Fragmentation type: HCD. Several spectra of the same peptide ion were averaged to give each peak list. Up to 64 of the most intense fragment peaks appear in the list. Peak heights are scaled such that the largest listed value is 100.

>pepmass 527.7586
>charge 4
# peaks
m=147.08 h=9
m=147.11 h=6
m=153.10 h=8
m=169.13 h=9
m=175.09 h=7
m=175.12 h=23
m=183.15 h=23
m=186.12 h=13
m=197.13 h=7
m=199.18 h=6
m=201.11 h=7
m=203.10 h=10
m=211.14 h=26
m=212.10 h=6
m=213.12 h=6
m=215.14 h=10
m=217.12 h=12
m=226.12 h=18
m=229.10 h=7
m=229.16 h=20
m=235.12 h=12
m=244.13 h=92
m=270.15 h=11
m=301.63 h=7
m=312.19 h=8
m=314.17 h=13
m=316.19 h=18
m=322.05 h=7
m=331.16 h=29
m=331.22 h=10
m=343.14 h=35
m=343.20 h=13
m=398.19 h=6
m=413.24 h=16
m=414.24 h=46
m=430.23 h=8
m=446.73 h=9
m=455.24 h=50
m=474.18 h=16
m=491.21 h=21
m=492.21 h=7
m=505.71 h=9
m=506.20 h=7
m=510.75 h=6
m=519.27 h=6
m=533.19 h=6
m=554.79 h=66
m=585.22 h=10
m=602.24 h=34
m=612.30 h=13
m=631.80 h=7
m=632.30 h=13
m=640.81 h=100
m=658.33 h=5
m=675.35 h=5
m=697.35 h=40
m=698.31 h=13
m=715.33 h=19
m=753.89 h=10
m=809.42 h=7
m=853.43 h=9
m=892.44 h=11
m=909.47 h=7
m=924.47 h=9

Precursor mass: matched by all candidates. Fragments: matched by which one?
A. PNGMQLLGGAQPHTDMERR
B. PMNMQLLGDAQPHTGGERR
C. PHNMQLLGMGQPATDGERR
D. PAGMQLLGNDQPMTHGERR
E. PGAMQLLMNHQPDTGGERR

B, that is, PMNMQLLGDAQPHTGGERR.

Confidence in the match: 99%
Annotated peaks: 175.12 [y1 +R], 331.22 [y2 +R], 675.35 [y6], 909.47 [y8 +PH], 455.24 [y8^2], 519.27 [y9^2 +Q], 554.79 [y10^2 +A], 612.30 [y11^2 +D], 640.81 [y12^2 +G], 697.35 [y13^2 +L], 753.89 [y14^2 +L], 229.10 [b2 +PM], 343.14 [b3 +N], 474.18 [b4 +M], 602.24 [b5 +Q], 715.33 [b6 +L], 658.33 [y6-17], 892.44 [y8-17], 446.73 [y8-17^2], 510.75 [y9-17^2], 631.80 [y12-18^2], 632.30 [y12-17^2], 585.22 [b5-17], 201.11 [a2], 226.12 [internal QP], 235.12 [internal PH]